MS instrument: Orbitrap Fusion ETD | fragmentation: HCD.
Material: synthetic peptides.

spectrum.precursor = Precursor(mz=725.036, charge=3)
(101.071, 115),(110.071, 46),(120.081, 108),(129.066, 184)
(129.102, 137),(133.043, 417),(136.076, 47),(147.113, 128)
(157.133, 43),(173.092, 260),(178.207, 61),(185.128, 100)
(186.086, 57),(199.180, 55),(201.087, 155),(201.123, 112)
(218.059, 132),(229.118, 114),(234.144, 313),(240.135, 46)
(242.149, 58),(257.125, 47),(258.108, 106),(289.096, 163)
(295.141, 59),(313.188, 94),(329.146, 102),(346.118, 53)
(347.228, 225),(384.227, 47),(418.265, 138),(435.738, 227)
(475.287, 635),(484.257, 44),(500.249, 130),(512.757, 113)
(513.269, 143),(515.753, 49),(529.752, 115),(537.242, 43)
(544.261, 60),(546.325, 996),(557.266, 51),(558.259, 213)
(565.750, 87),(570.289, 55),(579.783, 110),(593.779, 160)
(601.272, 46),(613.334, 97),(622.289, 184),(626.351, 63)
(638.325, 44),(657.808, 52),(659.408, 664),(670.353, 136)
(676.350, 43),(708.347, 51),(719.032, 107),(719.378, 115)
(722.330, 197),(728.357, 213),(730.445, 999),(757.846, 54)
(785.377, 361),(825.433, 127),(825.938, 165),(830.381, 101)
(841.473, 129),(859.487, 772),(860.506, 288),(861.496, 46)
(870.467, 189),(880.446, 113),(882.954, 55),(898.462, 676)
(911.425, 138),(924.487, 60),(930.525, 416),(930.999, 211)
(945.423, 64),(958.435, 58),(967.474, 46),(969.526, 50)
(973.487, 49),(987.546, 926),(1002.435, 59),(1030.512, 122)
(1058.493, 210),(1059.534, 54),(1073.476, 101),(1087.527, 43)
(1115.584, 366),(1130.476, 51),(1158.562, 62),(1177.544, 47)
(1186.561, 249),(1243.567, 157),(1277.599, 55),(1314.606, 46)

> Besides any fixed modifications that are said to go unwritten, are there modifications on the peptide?
Yes, the following: deamidation on N6 and carbamidomethylation on C9.

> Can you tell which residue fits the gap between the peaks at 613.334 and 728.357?
The gap comes to 115.023. The residue that fits is asparagine (N) with deamidation, residue mass 115.027.

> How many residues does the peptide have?
A total of 22 residues.

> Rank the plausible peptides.
LDLRDN(+0.98)GLC(+57.02)GAGAEALAGALSK
Posterior probability: 0.98

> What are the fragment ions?
101.071 int(GA-CO); 129.066 int(GA); 129.102 y1-H2O; 133.043 imm(C(cam)); 147.113 y1; 157.133 int(AL-CO); 173.092 int(AE-CO); 185.128 int(AL); 186.086 int(GAG); 201.087 int(AE); 201.123 a2; 218.059 int(C(+57.02)G); 229.118 b2; 234.144 y2; 242.149 int(LAG); 257.125 int(GAGA); 258.108 int(GAE); 289.096 int(C(+57.02)GA); 313.188 int(ALAG); 329.146 int(AGAE); 346.118 int(C(+57.02)GAG); 347.228 y3; 418.265 y4; 475.287 y5; 500.249 int(DLRD); 529.752 b9^2; 546.325 y6; 558.259 b10^2; 593.779 b11^2; 613.334 b5; 622.289 b12^2; 638.325 y14^2; 657.808 b13^2; 659.408 y7; 719.032 p-H2O^3; 719.378 p-H2O^3 iso1; 722.330 b14^2; 728.357 b6; 730.445 y8; 757.846 b15^2; 785.377 b7; 841.473 y9-H2O; 859.487 y9; 870.467 a8; 880.446 b8-H2O; 898.462 b8; 930.525 y10; 987.546 y11; 1030.512 y21^2; 1058.493 b9; 1158.562 a11; 1186.561 b11; 1243.567 b12; 1314.606 b13

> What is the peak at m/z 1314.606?
Identity of m/z 1314.606: b13 - the first 13 residues (LDLRDNGLCGAGA), charge 1+.

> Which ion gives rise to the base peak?
m/z 730.445 corresponds to y8, i.e. the last 8 residues (ALAGALSK), charge 1+.

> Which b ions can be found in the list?
b2, b5, b6, b7, b8, b9, b10, b11, b12, b13, b14 and b15.

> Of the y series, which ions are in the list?
y1, y2, y3, y4, y5, y6, y7, y8, y9, y10, y11, y14 and y21.